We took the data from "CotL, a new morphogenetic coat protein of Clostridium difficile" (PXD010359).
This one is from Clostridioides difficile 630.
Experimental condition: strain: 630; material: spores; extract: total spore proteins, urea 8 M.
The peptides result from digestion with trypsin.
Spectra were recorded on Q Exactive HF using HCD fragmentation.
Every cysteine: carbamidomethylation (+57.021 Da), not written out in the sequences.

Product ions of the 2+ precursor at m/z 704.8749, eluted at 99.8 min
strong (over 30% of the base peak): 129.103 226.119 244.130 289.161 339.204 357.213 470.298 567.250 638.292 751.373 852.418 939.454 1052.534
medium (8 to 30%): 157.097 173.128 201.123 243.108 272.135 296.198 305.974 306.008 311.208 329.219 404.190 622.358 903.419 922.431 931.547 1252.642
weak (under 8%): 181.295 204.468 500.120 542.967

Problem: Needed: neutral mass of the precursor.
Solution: Mass (neutral) 1407.735 Da, computed as (m/z − 1.00728) × 2.

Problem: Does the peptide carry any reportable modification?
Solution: Yes. Present: carbamylation on the N-terminus.

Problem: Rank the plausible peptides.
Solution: [Carbamyl]-LSILSTLAYDNR
Certainty: fairly high, 90%

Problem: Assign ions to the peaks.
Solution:
129.103  a1
157.097  b1
173.128  internal SI-CO
201.123  internal SI
226.119  b2-H2O
244.130  b2
272.135  y2-NH3
289.161  y2
329.219  a3
339.204  b3-H2O
357.213  b3
404.190  y3
470.298  b4
567.250  y4
638.292  y5
751.373  y6
852.418  y7
922.431  y8-NH3
939.454  y8
1052.534  y9
1252.642  y11